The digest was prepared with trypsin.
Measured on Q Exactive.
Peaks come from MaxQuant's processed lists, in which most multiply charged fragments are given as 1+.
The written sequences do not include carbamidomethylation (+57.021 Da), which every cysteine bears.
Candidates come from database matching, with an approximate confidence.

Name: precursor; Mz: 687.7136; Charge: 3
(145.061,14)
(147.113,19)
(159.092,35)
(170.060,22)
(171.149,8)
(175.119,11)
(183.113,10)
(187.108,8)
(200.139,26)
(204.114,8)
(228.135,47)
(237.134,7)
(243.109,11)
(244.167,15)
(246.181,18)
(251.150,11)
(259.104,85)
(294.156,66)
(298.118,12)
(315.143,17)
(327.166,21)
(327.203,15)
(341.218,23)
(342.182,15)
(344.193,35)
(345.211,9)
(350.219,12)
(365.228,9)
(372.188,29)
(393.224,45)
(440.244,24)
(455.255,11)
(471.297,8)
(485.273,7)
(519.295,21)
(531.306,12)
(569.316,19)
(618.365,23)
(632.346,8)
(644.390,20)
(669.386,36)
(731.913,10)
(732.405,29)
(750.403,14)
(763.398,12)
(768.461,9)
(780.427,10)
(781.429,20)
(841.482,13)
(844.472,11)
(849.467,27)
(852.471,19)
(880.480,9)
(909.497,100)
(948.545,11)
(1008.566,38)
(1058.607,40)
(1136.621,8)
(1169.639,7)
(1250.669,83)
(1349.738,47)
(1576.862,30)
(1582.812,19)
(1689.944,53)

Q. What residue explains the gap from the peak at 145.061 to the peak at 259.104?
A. Spacing 114.043 -> asparagine (N), residue mass 114.043.

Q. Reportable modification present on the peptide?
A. No reportable modification.

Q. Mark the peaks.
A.
147.113  y1 +K
246.181  y2 +V
519.295  y4 +CI
618.365  y5 +V
852.471  y7 +PH
909.497  y8 +G
455.255  y8²⁺
1008.566  y9 +V
1136.621  y10 +Q
1250.669  y11 +N
1349.738  y12 +V
731.913  y13²⁺ +L
1576.862  y14 +N
1689.944  y15 +L
145.061  b2 +SG
259.104  b3 +N
372.188  b4 +I
485.273  b5 +L
780.427  y14-NH3²⁺
344.193  a4
200.139  int NI-CO
228.135  int NI
237.134  int HV
243.109  int NQ
327.203  int NLV
341.218  int NIL

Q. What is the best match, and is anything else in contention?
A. SGNILNLVNQVGPHVCIVK, 0.99

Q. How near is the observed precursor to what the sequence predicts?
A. The computed m/z is 687.7140; the error is therefore -0.5 ppm.

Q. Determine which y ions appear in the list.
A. y1, y2, y4, y5, y7, y8, y9, y10, y11, y12, y13, y14 and y15.